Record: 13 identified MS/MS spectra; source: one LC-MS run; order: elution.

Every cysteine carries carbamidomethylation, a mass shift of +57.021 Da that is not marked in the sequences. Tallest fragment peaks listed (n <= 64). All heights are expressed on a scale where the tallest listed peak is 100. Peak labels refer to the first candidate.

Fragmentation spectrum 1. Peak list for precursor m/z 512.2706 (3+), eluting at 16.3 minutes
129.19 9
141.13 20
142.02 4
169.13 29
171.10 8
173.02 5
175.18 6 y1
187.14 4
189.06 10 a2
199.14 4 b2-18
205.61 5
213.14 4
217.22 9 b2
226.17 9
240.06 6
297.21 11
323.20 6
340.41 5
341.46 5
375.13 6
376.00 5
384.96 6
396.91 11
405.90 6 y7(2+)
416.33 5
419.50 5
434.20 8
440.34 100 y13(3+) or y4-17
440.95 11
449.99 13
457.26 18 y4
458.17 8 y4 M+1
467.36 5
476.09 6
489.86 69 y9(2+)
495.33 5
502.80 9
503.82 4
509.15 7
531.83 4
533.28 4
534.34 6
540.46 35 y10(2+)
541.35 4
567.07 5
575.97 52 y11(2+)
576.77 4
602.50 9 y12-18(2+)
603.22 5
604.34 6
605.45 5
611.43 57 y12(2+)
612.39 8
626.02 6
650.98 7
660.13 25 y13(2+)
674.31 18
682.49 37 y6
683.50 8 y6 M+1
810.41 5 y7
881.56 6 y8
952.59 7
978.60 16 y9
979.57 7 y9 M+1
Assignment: TDPAATPAQPKPNAR [0.99]
Mods: none

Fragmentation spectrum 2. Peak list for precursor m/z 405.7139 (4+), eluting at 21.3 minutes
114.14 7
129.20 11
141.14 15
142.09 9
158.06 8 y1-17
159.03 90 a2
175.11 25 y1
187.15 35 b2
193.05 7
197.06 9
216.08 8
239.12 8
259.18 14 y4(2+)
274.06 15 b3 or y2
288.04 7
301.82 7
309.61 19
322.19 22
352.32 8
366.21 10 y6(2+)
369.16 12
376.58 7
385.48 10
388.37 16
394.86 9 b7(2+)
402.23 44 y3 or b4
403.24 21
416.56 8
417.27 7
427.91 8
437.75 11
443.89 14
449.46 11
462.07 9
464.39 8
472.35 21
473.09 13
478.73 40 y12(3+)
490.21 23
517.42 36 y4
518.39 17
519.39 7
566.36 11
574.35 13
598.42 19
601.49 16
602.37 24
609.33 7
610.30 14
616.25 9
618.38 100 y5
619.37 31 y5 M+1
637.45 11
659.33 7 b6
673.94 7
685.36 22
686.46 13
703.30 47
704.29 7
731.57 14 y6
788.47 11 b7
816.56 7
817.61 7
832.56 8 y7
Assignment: DASQRTETITDKVR [0.99]
Mods: none

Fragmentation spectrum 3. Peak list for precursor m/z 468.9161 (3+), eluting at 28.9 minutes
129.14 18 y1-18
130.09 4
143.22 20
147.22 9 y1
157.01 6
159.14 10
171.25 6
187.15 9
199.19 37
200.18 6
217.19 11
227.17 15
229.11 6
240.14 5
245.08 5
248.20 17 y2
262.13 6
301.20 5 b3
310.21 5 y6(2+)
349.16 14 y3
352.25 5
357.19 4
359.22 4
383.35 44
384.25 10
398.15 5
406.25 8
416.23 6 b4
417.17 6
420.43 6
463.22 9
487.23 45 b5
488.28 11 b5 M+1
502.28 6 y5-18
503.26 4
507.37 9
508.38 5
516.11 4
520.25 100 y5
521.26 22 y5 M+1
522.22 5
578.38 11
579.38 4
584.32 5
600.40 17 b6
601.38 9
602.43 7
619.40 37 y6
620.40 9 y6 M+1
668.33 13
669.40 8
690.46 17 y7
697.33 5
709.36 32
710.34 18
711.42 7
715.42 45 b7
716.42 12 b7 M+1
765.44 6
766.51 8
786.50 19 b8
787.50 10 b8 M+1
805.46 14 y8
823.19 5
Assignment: KATDALDAVGNTTK [0.99]
Mods: none

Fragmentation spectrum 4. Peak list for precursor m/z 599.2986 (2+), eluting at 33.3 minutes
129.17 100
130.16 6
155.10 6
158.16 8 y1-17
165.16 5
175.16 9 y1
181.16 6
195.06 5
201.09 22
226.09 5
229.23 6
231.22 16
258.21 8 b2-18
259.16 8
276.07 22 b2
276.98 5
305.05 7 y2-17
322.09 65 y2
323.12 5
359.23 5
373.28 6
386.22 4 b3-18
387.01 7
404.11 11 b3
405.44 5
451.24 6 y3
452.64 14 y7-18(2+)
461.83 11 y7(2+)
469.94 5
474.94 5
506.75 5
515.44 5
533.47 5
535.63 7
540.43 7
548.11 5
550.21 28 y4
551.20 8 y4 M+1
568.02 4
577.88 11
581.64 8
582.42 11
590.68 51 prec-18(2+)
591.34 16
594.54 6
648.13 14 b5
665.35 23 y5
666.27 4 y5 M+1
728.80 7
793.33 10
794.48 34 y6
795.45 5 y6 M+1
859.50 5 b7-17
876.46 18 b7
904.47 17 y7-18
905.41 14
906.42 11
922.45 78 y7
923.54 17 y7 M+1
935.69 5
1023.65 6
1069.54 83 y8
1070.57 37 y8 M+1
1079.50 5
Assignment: KFQEDVEFR [0.99]
Mods: none

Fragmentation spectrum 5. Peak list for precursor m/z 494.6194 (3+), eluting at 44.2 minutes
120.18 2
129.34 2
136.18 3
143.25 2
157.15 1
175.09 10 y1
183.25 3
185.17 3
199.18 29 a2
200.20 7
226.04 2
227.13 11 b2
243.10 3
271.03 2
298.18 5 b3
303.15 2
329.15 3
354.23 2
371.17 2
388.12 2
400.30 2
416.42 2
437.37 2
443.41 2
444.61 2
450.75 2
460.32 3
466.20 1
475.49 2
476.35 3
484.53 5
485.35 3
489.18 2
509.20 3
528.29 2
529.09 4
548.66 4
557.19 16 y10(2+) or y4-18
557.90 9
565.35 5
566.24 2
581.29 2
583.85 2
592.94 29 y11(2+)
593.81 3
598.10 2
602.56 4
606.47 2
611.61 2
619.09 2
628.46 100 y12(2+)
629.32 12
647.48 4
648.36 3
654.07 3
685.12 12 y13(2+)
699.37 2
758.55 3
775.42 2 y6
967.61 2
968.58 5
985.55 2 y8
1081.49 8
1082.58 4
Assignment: LLAAGAPLTVERDR [0.99]
Mods: none

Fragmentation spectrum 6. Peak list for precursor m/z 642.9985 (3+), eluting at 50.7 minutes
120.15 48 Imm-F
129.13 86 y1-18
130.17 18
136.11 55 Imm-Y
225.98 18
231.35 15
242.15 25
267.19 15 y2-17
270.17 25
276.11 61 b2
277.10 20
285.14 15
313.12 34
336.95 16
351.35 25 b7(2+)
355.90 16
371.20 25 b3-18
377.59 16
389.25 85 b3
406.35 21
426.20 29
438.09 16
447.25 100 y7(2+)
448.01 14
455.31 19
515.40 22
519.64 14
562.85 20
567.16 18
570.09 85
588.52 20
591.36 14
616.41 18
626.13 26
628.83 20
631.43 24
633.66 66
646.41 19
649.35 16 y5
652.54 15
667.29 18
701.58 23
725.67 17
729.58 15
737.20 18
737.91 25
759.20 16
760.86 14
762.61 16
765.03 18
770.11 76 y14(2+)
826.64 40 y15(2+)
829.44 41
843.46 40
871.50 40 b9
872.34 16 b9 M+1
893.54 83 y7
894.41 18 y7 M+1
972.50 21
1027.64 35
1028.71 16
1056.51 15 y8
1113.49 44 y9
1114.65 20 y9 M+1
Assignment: FKIPSGAIGYPM[+15.9949]TYTHK [0.90]
Mods: oxidation on M12

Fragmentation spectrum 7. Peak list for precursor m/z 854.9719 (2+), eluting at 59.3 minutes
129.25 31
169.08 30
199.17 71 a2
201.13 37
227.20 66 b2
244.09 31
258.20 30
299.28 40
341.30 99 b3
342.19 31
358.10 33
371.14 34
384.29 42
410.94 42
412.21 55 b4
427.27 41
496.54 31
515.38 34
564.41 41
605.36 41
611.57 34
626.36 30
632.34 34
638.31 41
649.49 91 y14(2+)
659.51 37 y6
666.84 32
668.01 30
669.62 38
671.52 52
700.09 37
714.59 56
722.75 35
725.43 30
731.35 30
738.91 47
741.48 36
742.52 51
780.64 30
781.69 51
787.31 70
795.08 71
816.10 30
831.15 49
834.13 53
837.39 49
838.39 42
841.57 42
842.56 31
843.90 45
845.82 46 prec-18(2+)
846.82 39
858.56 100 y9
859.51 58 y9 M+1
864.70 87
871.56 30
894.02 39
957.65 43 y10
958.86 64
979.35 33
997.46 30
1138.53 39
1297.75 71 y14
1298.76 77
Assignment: LLNAPDGAVAGAVAVNTR [0.90]
Mods: none

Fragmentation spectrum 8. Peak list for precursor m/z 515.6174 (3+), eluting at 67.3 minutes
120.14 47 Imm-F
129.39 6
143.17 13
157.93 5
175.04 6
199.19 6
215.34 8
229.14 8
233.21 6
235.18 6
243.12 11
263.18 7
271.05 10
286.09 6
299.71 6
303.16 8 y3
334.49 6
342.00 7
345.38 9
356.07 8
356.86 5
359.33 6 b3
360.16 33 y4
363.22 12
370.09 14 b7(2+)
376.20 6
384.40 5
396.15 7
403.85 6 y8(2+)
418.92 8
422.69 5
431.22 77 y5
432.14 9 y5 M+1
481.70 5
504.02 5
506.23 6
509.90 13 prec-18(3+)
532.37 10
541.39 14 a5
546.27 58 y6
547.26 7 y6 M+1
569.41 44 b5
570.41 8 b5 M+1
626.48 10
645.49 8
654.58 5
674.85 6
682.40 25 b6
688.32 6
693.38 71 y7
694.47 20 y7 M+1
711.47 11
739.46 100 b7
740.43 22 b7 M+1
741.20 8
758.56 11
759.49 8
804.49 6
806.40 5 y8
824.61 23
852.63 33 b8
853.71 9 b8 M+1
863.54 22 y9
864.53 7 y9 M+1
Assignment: MRAPIIGIFDAGGAR [0.99]
Mods: none

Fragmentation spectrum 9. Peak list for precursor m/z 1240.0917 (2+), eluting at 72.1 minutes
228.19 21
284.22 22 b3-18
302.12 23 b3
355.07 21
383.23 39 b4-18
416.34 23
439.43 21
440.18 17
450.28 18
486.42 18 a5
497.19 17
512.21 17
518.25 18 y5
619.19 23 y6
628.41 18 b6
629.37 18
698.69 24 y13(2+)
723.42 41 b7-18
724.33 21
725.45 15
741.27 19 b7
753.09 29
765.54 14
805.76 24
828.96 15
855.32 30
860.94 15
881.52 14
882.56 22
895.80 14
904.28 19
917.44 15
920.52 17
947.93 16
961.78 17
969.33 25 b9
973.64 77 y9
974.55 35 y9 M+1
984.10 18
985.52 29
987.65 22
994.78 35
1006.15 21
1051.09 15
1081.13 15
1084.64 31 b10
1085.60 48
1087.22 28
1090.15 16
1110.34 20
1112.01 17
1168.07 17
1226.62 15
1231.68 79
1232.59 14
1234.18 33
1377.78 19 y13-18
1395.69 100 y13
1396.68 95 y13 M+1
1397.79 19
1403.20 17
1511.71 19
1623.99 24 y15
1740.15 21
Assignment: EGDVLNLDIDPSTHPAWTGGEQK [0.99]
Mods: none

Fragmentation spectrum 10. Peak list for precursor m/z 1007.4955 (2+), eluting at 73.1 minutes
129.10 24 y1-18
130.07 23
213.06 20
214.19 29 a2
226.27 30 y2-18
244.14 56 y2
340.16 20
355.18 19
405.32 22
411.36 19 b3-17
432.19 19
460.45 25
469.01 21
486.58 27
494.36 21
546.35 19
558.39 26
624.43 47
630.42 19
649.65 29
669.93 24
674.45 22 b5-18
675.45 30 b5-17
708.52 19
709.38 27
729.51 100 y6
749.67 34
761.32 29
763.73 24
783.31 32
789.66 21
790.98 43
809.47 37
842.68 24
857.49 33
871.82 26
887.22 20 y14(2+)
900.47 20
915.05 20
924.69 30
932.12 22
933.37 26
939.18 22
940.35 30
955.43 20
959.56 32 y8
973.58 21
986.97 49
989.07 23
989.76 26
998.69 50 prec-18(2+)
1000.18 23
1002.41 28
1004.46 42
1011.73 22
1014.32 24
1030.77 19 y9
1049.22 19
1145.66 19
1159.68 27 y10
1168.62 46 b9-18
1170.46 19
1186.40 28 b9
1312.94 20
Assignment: QIWTYYEAMVPEKMPK [0.90]
Mods: none

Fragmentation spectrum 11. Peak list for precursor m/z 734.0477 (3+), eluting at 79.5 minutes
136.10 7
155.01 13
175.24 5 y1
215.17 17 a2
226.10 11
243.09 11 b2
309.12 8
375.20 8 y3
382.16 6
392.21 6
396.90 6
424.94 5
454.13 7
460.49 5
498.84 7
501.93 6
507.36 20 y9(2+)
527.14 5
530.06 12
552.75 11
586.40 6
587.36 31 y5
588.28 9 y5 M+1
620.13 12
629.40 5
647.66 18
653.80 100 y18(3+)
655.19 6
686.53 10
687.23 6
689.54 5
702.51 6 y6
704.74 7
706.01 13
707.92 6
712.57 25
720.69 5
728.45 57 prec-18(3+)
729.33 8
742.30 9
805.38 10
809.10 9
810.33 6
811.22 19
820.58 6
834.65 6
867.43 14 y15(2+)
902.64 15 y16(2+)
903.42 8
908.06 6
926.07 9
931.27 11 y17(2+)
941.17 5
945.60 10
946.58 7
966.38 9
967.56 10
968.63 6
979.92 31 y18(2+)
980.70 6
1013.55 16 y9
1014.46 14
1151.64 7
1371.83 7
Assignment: IEPGALDQLLHPTIDPDAER [0.99]
Mods: none

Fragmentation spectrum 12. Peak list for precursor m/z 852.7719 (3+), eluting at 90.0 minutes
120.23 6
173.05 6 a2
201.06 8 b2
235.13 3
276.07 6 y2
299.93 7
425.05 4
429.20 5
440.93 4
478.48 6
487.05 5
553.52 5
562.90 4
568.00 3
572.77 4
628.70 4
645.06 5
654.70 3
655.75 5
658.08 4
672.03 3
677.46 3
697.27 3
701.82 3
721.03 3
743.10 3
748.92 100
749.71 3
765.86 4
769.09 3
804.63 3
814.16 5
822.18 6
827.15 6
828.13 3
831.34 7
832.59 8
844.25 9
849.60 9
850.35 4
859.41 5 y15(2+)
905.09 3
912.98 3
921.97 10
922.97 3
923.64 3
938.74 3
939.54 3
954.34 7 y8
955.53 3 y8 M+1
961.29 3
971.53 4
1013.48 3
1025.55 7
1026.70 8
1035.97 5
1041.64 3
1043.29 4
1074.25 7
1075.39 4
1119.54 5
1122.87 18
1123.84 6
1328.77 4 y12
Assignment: SLLPPETTEFIGFVAPHEVSETR [0.90]
Mods: none

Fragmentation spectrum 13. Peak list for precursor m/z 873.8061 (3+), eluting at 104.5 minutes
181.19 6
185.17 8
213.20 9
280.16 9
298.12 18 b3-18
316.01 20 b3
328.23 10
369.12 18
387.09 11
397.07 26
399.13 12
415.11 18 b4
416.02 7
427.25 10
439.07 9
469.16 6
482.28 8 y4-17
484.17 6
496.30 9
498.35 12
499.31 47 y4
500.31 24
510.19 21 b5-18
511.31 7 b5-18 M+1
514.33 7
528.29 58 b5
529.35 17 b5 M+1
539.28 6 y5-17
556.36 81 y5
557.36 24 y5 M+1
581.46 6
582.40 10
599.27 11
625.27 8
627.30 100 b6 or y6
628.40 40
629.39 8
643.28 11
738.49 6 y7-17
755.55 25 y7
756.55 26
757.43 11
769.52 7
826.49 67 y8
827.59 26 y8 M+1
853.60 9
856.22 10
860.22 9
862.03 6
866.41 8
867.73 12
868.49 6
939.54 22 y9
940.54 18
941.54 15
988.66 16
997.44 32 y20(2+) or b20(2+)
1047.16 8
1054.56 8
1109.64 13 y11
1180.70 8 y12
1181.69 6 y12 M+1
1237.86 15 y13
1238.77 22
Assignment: EADVLVPTVTDEIGAGLLAQAGPNLR [0.90]
Mods: none

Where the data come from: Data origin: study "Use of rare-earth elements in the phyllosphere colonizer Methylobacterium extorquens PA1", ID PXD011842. The sample comes from Methylorubrum extorquens PA1. Cells lysed in 8 M urea by sonication, reduced with TCEP, alkylated with iodoacetamide, trypsin-digested, C18-desalted; nanoLC on a 50 cm EASY-Spray C18 column, Orbitrap Fusion DDA top-speed with HCD and ion-trap MS2. The digestion used trypsin. Tandem mass spectra were obtained on Orbitrap Fusion by means of HCD fragmentation. Fragments were measured at unit resolution, so match them within 0.5 m/z.